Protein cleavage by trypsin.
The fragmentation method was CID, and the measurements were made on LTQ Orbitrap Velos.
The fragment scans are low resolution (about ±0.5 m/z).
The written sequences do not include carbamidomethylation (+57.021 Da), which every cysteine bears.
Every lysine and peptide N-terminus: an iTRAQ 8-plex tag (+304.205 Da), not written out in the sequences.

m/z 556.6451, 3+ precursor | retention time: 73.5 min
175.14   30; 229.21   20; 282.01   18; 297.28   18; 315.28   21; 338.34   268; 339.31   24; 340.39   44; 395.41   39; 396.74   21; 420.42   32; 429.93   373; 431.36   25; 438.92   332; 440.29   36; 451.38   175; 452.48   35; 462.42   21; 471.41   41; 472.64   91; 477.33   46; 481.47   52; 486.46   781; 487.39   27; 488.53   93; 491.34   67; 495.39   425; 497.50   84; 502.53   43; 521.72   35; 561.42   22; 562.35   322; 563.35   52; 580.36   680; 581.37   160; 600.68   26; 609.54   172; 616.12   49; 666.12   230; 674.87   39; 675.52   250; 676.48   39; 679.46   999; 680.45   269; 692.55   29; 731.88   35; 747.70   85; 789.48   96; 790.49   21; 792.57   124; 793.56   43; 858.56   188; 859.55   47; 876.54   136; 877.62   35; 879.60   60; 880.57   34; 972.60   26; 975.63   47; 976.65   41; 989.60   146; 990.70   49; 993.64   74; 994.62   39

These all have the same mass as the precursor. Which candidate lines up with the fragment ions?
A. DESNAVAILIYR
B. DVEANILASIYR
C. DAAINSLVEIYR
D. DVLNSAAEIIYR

DAAINSLVEIYR, labeled C.

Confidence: high
Peak annotations: 175.14 = y1 | 338.34 = y2 | 396.74 = y6^2+ | 420.42 = b1 | 429.93 = b6-18^2+ | 438.92 = b6^2+ | 440.29 = y7^2+ | 451.38 = y3 | 452.48 = y3 iso1 | 486.46 = b7-18^2+ | 488.53 = y8-18^2+ | 491.34 = b2 | 495.39 = b7^2+ | 497.50 = y8^2+ | 562.35 = b3 | 580.36 = y4 | 581.37 = y4 iso1 | 609.54 = b9^2+ | 666.12 = b10^2+ | 675.52 = b4 | 676.48 = b4 iso1 | 679.46 = y5 | 680.45 = y5 iso1 | 747.70 = b11^2+ | 789.48 = b5 | 790.49 = b5 iso1 | 792.57 = y6 | 793.56 = y6 iso1 | 858.56 = b6-18 | 876.54 = b6 | 877.62 = b6 iso1 | 879.60 = y7 | 880.57 = y7 iso1 | 972.60 = b7-17 | 975.63 = y8-18 | 989.60 = b7 | 990.70 = b7 iso1 | 993.64 = y8 | 994.62 = y8 iso1